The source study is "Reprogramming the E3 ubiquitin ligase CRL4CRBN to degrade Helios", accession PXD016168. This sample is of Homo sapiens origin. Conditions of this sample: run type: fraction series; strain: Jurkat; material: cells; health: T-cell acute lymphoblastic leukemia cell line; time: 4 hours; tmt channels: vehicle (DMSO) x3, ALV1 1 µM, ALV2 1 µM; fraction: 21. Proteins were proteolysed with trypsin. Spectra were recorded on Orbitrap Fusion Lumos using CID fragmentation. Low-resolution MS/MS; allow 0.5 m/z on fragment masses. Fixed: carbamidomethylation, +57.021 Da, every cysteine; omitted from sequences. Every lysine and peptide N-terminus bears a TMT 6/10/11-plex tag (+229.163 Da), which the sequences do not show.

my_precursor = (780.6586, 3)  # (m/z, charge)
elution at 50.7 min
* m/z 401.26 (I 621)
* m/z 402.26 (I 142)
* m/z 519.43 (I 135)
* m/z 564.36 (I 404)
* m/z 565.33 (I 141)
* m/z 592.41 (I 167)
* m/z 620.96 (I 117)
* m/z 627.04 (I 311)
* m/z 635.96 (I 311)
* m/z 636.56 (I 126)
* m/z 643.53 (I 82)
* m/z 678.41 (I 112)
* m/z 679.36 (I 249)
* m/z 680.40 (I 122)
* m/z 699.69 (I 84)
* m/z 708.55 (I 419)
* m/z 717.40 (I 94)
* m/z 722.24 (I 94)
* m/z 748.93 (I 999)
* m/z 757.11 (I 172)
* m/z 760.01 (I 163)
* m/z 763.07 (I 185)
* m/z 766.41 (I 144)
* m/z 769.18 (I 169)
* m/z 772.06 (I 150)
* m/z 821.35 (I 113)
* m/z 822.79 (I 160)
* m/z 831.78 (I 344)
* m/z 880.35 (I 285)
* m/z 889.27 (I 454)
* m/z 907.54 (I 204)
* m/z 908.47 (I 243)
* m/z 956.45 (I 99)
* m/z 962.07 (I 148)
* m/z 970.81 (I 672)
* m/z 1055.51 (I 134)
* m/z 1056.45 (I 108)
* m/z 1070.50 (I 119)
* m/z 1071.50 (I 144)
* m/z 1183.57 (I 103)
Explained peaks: y3 (401.26); y3 M+1 (402.26); y4 (564.36); y4 M+1 (565.33); b3 or b8^2 (592.41); b9-H2O^2 (627.04); b9^2 (635.96); y10^2 (643.53); a4 (678.41); y5 (679.36); y5 M+1 (680.40); b10-H2O^2 (708.55); b5 (821.35); b12^2 (831.78); b13^2 (889.27); y7 (907.54); b6 (908.47); b14^2 (970.81); b7 (1055.51); b7 M+1 (1056.45); y8 (1070.50); b8 (1183.57)
Top hit: DSCNDSM[+15.9949]QSYDLDYPER - very strong, 99%
Formula: C92[13C]4H143N24[15N]O39S2 | Theoretical neutral mass: 2338.9521 Da | Precursor error: +0.8 ppm | Cleavages seen: 9 of 16 | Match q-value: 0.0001 | Source protein: Protein unc-13 homolog B (UNC13B, O14795) | Location: 234-250 | Species: Homo sapiens | Measured neutral mass: 2338.954 Da | Residues the ladder does not order: D1-D5, D11-L12, P15-R17